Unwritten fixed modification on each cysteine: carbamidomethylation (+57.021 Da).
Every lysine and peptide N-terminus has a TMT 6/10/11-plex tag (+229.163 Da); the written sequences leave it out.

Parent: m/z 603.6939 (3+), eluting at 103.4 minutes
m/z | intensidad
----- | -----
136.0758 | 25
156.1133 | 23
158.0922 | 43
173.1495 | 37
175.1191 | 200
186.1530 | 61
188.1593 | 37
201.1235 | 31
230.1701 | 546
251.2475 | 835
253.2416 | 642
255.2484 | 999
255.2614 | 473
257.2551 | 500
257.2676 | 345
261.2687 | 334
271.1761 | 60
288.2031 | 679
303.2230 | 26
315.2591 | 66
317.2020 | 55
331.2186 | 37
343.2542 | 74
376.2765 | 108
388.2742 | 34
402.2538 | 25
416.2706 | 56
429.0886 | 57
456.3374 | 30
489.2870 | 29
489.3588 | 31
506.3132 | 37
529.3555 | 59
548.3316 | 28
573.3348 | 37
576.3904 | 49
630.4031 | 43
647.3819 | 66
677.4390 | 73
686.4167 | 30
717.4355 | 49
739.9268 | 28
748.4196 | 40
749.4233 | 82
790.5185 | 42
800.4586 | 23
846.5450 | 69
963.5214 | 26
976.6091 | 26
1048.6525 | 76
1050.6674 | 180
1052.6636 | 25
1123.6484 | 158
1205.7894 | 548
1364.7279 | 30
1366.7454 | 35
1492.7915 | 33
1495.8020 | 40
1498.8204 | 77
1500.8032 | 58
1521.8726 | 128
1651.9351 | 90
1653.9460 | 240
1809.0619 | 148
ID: TASKYNLGLDLR
Certainty: 99%
Close rivals: none close
Theoretical neutral mass: 1808.0562 Da; Precursor mass error: +2.0 ppm; Intensity explained: 26%; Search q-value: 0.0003; Neutral mass: 1808.060 Da; Order not fixed by the main ion series: L9-D10
Peak labels:
136.0758 → immonium Y
158.0922 → y1-NH3+
175.1191 → y1+
230.1701 → intact tag
271.1761 → y2-NH3+
288.2031 → y2+
303.2230 → a1+
331.2186 → b1+
402.2538 → b2+
489.2870 → b3+
573.3348 → y5+
647.3819 → b8++
686.4167 → y6+
739.9268 → y11++
800.4586 → y7+
846.5450 → b4+
963.5214 → y8+
1123.6484 → b6+
1521.8726 → b10+
1809.0619 → parent+
Likely also present: SVLTSLK, 2+, precursor 603.40. Ions: y1+ 376.2765, b2+ 416.2706, y2+ 489.3588, b3+ 529.3555, y3+ 576.3904, b4+ 630.4031, y4+ 677.4390, b5+ 717.4355, y5+ 790.5185

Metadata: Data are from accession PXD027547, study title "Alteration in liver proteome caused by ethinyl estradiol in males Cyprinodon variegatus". This sample is of Cyprinodon variegatus origin. Sample conditions: run type: fraction series; material: liver; sex: male; TMT mix: 5 ethinyl estradiol 100 ng/L pools and 5 solvent control (DMSO) pools; time: 7 days exposure. Proteolysis was carried out with trypsin. MS used: LTQ Orbitrap Elite.